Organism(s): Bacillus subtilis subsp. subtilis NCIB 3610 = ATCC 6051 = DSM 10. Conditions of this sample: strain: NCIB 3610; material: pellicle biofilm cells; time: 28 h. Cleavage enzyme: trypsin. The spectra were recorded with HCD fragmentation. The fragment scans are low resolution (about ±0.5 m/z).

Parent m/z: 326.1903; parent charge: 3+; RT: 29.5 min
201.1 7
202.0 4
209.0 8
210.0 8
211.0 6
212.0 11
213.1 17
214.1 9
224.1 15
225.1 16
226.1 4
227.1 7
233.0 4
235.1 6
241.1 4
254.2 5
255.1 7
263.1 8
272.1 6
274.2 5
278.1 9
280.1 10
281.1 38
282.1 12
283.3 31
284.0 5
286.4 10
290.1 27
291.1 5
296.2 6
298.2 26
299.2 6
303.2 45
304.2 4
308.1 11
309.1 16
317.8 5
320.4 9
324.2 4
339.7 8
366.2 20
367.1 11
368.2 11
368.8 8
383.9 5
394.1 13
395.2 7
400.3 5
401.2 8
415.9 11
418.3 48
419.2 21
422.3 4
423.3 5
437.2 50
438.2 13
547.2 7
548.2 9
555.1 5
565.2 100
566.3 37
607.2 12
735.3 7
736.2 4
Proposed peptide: QLGIFDRK (0.99)
Chemical formula: C44H73N13O12; Precursor error: -1.1 ppm; Intensity explained: 45%; Bond coverage: 5 of 7; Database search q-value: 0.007; Protein's organism: Bacillus subtilis; Measured neutral mass: 975.549 Da; Residues the ladder does not order: Q1-L2, R7-K8
Assignments: 224.1 is b2-18 | 225.1 is b2-17 | 280.1 is b5^2 | 281.1 is b3-18 | 283.3 is y4^2 | 303.2 is y2 | 320.4 is precursor-18^3 | 339.7 is y5^2 | 400.3 is y3-18 | 401.2 is y3-17 | 415.9 is b7^2 or y7-18^2 | 418.3 is y3 | 565.2 is y4 | 566.3 is y4 iso1 | 735.3 is y6 | 736.2 is y6 iso1